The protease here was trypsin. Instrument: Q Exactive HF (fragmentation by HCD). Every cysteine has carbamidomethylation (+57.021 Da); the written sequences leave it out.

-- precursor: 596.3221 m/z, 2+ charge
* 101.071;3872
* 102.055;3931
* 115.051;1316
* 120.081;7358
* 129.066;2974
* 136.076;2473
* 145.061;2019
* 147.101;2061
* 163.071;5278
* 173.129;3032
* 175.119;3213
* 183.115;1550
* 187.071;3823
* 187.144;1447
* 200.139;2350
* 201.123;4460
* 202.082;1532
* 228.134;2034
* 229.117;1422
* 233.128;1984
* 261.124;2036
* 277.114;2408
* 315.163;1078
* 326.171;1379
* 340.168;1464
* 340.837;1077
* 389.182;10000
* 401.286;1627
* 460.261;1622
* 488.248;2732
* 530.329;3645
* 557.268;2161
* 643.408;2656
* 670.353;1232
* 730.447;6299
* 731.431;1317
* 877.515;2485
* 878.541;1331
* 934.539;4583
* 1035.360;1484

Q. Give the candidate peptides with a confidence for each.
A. AGEGFSLELIR [confident]

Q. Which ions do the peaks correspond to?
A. 101.071: a2 | 102.055: immonium E | 120.081: immonium F | 129.066: b2 | 175.119: y1 | 401.286: y3 | 530.329: y4 | 643.408: y5 | 730.447: y6 | 877.515: y7 | 934.539: y8

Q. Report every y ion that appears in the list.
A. y1, y3, y4, y5, y6, y7 and y8.